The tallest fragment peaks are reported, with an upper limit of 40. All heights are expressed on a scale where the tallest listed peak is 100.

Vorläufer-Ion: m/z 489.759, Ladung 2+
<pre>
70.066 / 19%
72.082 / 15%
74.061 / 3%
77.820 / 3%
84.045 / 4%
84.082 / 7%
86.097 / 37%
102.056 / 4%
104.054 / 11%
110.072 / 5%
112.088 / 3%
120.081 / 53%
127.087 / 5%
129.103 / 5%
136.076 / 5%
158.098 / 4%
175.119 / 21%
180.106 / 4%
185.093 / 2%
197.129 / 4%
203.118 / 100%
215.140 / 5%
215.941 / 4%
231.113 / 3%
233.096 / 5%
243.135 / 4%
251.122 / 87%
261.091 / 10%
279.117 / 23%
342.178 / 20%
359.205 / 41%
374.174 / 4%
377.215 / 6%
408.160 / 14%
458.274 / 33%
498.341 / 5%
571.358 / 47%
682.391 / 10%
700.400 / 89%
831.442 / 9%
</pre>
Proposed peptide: FMEIVPSR
Match probability: 99%
Mods: none
Monoisotopic mass: 977.5004 Da
Intensity explained: 78%
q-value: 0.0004
Taxon: Methanococcus maripaludis
Measured neutral mass: 977.503 Da
Stretches of unproven order: P6-S7
Fragment ions:
- P immonium, 70.066
- V immonium, 72.082
- E-H2O immonium, 84.045
- L/I immonium, 86.097
- E immonium, 102.056
- M immonium, 104.054
- R-NH3 immonium, 112.088
- F immonium, 120.081
- y1, 175.119
- int. PS, 185.093
- int. VP, 197.129
- int. EI-CO, 215.140
- int. ME-CO, 233.096
- int. EI, 243.135
- a2, 251.122
- int. ME, 261.091
- b2, 279.117
- y3-NH3, 342.178
- y3, 359.205
- int. MEI, 374.174
- b3, 408.160
- y4, 458.274
- y5, 571.358
- y6-H2O, 682.391
- y6, 700.400
- y7, 831.442

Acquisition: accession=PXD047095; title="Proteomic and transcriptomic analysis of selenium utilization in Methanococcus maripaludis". The sample comes from Methanococcus maripaludis. The sample: strain: JJ (DSM 2067); genome: CP026606; material: cells; medium: McSe medium. For digestion, trypsin was used. Acquired on Q Exactive with HCD.